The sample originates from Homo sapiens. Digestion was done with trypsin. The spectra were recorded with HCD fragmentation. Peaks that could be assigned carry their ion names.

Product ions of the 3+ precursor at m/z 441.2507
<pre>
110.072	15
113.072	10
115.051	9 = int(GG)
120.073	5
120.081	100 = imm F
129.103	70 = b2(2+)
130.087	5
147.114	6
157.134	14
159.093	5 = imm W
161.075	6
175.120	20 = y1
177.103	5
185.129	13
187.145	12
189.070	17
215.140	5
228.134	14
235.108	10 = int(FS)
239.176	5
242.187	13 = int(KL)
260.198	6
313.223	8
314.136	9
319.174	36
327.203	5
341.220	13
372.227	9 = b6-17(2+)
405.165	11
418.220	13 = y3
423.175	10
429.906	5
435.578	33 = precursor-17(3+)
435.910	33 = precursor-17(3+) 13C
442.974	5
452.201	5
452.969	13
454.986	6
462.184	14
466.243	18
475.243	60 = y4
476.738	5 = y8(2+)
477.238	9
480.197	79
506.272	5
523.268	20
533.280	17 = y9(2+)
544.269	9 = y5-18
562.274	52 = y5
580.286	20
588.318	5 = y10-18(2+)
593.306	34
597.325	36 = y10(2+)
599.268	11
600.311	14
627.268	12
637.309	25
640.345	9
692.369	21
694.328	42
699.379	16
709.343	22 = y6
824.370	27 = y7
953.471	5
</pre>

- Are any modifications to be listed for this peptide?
  None to report.

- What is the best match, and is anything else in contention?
  KKLKDFSGGWR, probability 99%

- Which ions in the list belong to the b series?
  b2.